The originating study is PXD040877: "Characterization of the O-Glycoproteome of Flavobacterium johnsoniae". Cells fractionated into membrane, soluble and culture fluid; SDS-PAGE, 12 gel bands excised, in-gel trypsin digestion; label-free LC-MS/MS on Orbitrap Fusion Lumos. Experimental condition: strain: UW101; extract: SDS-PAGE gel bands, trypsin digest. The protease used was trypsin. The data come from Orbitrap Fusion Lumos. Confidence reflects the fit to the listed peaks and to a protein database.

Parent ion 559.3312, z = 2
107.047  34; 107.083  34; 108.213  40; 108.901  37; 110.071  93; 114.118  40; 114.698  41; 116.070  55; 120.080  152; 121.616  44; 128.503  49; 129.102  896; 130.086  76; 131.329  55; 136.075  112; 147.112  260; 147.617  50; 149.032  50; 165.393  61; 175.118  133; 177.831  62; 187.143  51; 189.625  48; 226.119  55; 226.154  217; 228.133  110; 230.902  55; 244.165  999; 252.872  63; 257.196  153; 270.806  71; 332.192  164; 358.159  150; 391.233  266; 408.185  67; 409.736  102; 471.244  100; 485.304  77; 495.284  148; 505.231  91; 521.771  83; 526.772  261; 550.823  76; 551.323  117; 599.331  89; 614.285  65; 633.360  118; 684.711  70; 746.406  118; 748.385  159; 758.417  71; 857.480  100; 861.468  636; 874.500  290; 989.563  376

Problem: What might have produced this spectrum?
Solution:
  KKIDEIFPK, 0.99

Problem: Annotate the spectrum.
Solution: 120.080: imm(F) | 129.102: y1-H2O | 130.086: y1-NH3 | 147.112: y1 | 226.154: y2-H2O | 244.165: y2 | 257.196: b2 | 358.159: int IDE | 391.233: y3 | 471.244: int IDEI | 485.304: b4 | 495.284: y8^2+ | 505.231: int DEIF | 550.823: p-NH3^2+ | 633.360: y5 | 748.385: y6 | 857.480: b7-NH3 | 861.468: y7 | 874.500: b7 | 989.563: y8

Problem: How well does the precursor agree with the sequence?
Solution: We calculate m/z 559.3344, so the error is -5.8 ppm.

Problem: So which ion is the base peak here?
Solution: The peak at m/z 244.165 is y2: the last 2 residues (PK), charge 1+.

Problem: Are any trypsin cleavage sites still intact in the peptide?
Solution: 2 altogether: after K1 and K2.